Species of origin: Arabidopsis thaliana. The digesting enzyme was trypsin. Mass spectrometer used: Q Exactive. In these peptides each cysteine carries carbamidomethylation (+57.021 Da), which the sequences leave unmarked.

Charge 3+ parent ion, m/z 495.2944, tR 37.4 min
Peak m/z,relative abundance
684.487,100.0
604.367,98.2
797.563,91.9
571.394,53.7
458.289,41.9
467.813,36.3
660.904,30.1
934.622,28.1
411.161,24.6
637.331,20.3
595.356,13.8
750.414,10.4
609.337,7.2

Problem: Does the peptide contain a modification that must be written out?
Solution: No modifications to list.

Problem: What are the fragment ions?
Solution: 571.39 (y5), 684.49 (y6), 797.56 (y7), 934.62 (y8), 467.81 (y8++), 604.37 (y11++), 660.90 (y12++), 595.36 (y11-H2O++), 411.16 (int(GSEH))

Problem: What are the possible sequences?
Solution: YIGSEHLLLGLLR
Match probability: 99%
Runners-up: none close

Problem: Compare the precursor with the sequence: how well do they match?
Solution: Error +3.7 ppm vs. calculated m/z 495.2926.

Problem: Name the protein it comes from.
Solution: Chaperone protein ClpC1, chloroplastic (CLPC1, Q9FI56), residues 195 to 207 (shared; other genes: 5).